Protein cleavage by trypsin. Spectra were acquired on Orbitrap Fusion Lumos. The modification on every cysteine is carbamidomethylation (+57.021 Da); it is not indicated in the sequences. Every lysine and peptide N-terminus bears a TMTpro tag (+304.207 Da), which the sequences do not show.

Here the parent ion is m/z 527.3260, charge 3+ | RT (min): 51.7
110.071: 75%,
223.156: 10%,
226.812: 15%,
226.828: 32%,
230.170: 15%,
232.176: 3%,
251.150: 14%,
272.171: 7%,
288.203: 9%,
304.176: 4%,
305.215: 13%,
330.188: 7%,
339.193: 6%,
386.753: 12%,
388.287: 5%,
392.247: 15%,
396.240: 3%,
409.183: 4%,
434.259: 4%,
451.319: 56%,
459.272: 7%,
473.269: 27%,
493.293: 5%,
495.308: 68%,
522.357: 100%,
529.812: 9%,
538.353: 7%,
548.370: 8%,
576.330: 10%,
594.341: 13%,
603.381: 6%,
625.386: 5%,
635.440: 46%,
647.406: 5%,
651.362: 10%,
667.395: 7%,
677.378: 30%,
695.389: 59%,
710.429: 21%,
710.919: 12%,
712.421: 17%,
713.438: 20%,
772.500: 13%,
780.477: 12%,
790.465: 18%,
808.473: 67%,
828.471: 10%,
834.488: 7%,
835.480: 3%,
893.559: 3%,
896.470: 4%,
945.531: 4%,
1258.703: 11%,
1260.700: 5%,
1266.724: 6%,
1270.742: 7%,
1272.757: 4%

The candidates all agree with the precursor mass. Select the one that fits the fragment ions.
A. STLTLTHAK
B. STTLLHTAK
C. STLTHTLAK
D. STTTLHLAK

Select D (STTTLHLAK). Matched b and y fragment ions: 5 for A, 6 for B, 8 for C and 13 for D.

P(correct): 0.99
Annotated peaks:
immonium H: 110.07
LH-CO internal: 223.16
LH internal: 251.15
cleaved tag: 305.22
y4^2+: 386.75
b1: 392.25
y1: 451.32
b6^2+: 473.27
b2: 493.29
y2: 522.36
b7^2+: 529.81
b3-H2O: 576.33
b3: 594.34
y3: 635.44
a4: 667.40
b4-H2O: 677.38
b4: 695.39
y4: 772.50
a5: 780.48
b5-H2O: 790.47
b5: 808.47
b6: 945.53